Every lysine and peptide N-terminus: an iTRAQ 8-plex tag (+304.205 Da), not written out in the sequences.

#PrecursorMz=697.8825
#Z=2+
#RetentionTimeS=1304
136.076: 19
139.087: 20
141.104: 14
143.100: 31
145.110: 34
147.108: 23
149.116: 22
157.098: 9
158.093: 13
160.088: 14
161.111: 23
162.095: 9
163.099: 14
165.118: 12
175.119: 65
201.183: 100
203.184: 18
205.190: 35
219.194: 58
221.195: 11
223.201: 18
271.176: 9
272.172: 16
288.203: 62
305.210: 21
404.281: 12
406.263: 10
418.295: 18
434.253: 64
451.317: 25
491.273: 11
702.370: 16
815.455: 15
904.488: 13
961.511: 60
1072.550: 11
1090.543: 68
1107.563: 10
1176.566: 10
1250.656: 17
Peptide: EGPNIYELR [0.99]
Mods: only the fixed ones
Calculated monoisotopic mass: 1393.7508 Da
Mass error: -0.3 ppm
Intensity explained: 44%
Backbone bonds with an ion: 6 of 8
Neutral mass: 1393.750 Da
Interpreted peaks: 1090.543 b(7)-NH3; 175.119 y(1); 434.253 b(1); 288.203 y(2); 961.511 y(8); 305.210 tag ion; 136.076 immonium Y; 702.370 b(4); 815.455 b(5); 904.488 y(7); 158.093 y(1)-NH3; 491.273 b(2); 1107.563 b(7); 406.263 a(1); 271.176 y(2)-NH3

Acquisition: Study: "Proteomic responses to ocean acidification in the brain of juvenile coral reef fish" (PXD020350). The biological source of the sample is Acanthochromis polyacanthus. Recorded for this sample: material: whole brain; time: juvenile, 5 weeks old; extract: protein, tryptic peptides, SCX fractionated; mixed channels: control and elevated CO2 (short-term, long-term, inter-generational) for sensitive and tolerant parental phenotypes. Digestion was done with trypsin. Note that the instrument was Q Exactive HF.